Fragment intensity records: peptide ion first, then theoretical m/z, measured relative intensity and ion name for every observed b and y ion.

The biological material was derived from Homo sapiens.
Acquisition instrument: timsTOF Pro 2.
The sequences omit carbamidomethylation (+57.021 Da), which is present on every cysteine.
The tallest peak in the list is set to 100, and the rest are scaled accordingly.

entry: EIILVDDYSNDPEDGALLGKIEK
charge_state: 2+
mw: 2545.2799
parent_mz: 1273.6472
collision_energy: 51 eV
peaks:
  - [243.134, 49.0, "b2+"]
  - [469.302, 100.0, "b4+"]
  - [568.370, 77.5, "b5+"]
  - [574.356, 51.0, "y5+"]
  - [928.583, 83.7, "y9+"]
  - [1277.590, 42.8, "b11+"]
  - [1585.807, 44.9, "y15+"]

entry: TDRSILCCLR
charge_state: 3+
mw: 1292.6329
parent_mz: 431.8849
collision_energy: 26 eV
peaks:
  - [288.203, 23.4, "y2+"]
  - [373.183, 30.3, "b3+"]
  - [448.234, 58.2, "y3+"]
  - [460.215, 25.9, "b4+"]
  - [461.236, 12.4, "y7++"]
  - [539.286, 22.4, "y8++"]
  - [573.299, 50.2, "b5+"]
  - [596.800, 12.4, "y9++"]
  - [608.264, 100.0, "y4+"]
  - [686.383, 33.3, "b6+"]
  - [721.348, 30.3, "y5+"]
  - [921.464, 25.4, "y7+"]

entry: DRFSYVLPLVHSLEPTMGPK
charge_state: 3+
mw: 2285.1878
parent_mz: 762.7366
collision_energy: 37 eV
peaks:
  - [301.187, 36.8, "y3+"]
  - [432.228, 44.1, "y4+"]
  - [441.229, 51.5, "b7++"]
  - [489.756, 77.9, "b8++"]
  - [546.298, 55.9, "b9++"]
  - [548.776, 100.0, "y10++"]
  - [598.311, 88.2, "y11++"]
  - [630.328, 38.2, "y6+"]
  - [664.362, 86.8, "b11++"]
  - [669.299, 64.7, "b5+"]
  - [703.379, 44.1, "y13++"]
  - [707.878, 80.9, "b12++"]
  - [759.371, 75.0, "y7+"]
  - [759.921, 66.2, "y14++"]
  - [764.420, 80.9, "b13++"]
  - [768.367, 52.9, "b6+"]
  - [828.941, 57.4, "b14++"]
  - [872.455, 17.7, "y8+"]
  - [877.467, 48.5, "b15++"]
  - [881.452, 33.8, "b7+"]
  - [927.991, 55.9, "b16++"]
  - [959.487, 77.9, "y9+"]
  - [993.511, 50.0, "b17++"]
  - [1022.022, 41.2, "b18++"]
  - [1070.548, 51.5, "b19++"]
  - [1091.588, 36.8, "b9+"]
  - [1096.546, 64.7, "y10+"]
  - [1190.657, 75.0, "b10+"]
  - [1195.614, 39.7, "y11+"]
  - [1405.751, 61.8, "y13+"]

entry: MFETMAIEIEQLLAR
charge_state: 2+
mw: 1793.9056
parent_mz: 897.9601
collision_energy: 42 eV
peaks:
  - [246.156, 60.4, "y2+"]
  - [279.116, 18.9, "b2+"]
  - [359.240, 34.2, "y3+"]
  - [408.159, 32.4, "b3+"]
  - [472.324, 60.4, "y4+"]
  - [509.206, 71.2, "b4+"]
  - [600.383, 100.0, "y5+"]
  - [640.247, 36.0, "b5+"]
  - [711.284, 85.6, "b6+"]
  - [729.425, 57.7, "y6+"]
  - [824.368, 19.8, "b7+"]
  - [842.509, 50.4, "y7+"]
  - [953.411, 34.2, "b8+"]
  - [971.552, 73.9, "y8+"]
  - [1066.495, 9.9, "b9+"]
  - [1084.636, 39.6, "y9+"]
  - [1155.673, 92.8, "y10+"]
  - [1195.537, 9.9, "b10+"]
  - [1286.714, 29.7, "y11+"]
  - [1387.761, 9.9, "y12+"]
  - [1516.804, 32.4, "y13+"]
  - [1549.764, 9.9, "b13+"]
  - [1620.801, 25.2, "b14+"]

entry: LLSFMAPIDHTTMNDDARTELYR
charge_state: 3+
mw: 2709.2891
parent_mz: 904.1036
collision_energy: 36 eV
peaks:
  - [314.207, 35.5, "b3+"]
  - [454.751, 19.8, "y7++"]
  - [461.276, 16.5, "b4+"]
  - [592.316, 40.5, "b5+"]
  - [663.353, 21.5, "b6+"]
  - [664.339, 38.0, "b12++"]
  - [793.367, 8.3, "y13++"]
  - [861.897, 29.8, "y14++"]
  - [873.490, 37.2, "b8+"]
  - [908.495, 24.0, "y7+"]
  - [1024.479, 100.0, "y17++"]
  - [1059.997, 39.7, "y18++"]
  - [1125.518, 59.5, "y19++"]
  - [1199.052, 16.5, "y20++"]
  - [1242.568, 24.0, "y21++"]

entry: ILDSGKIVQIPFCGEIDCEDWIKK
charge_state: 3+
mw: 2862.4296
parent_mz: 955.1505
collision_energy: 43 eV
peaks:
  - [275.208, 69.7, "y2+"]
  - [342.202, 36.4, "b3+"]
  - [413.755, 100.0, "b8++"]
  - [429.234, 30.3, "b4+"]
  - [486.256, 72.7, "b5+"]
  - [489.739, 31.8, "y7++"]
  - [574.371, 86.4, "y4+"]
  - [582.853, 86.4, "b11++"]
  - [668.316, 15.1, "y10++"]
  - [689.398, 34.8, "y5+"]
  - [696.827, 60.6, "y11++"]
  - [727.435, 54.5, "b7+"]
  - [776.842, 15.1, "y12++"]
  - [826.503, 15.1, "b8+"]
  - [829.435, 77.3, "b15++"]
  - [850.376, 59.1, "y13++"]
  - [898.903, 72.7, "y14++"]
  - [954.562, 57.6, "b9+"]
  - [978.471, 16.7, "y7+"]
  - [1019.474, 53.0, "y16++"]
  - [1067.646, 71.2, "b10+"]
  - [1093.498, 59.1, "y8+"]
  - [1125.550, 83.3, "y18++"]
  - [1206.582, 15.1, "y9+"]
  - [1261.625, 33.3, "y21++"]
  - [1311.767, 16.7, "b12+"]
  - [1319.138, 30.3, "y22++"]
  - [1335.625, 16.7, "y10+"]
  - [1375.680, 16.7, "y23++"]
  - [1392.646, 62.1, "y11+"]
  - [1552.677, 36.4, "y12+"]

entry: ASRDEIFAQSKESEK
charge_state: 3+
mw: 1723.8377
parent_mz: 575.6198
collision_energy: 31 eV
peaks:
  - [280.127, 60.2, "b5++"]
  - [363.187, 8.0, "y3+"]
  - [492.230, 7.2, "y4+"]
  - [509.751, 45.7, "b9++"]
  - [527.264, 33.3, "y9++"]
  - [559.247, 100.0, "b5+"]
  - [620.325, 27.5, "y5+"]
  - [672.331, 73.9, "b6+"]
  - [707.357, 32.6, "y6+"]
  - [725.352, 7.2, "b13++"]
  - [819.400, 43.5, "b7+"]
  - [835.416, 26.1, "y7+"]
  - [890.437, 17.4, "b8+"]
  - [906.453, 28.3, "y8+"]
  - [1018.495, 7.2, "b9+"]
  - [1053.521, 18.1, "y9+"]

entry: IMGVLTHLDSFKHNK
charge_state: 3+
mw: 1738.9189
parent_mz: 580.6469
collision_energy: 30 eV
peaks:
  - [398.215, 62.9, "y3+"]
  - [526.310, 40.3, "y4+"]
  - [563.294, 100.0, "y9++"]
  - [613.817, 17.7, "y10++"]
  - [670.359, 37.1, "y11++"]
  - [748.404, 33.9, "y13++"]
  - [760.410, 40.3, "y6+"]
  - [813.925, 64.5, "y14++"]
  - [875.437, 16.1, "y7+"]
  - [988.521, 75.8, "y8+"]

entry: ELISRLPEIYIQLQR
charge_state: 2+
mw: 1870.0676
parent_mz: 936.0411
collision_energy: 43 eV
peaks:
  - [544.320, 46.6, "y4+"]
  - [599.351, 17.2, "b5+"]
  - [657.404, 20.7, "y5+"]
  - [820.468, 19.0, "y6+"]
  - [933.552, 100.0, "y7+"]
  - [938.531, 68.9, "b8+"]
  - [1159.647, 24.1, "y9+"]
  - [1272.731, 17.2, "y10+"]
  - [1696.963, 17.2, "b14+"]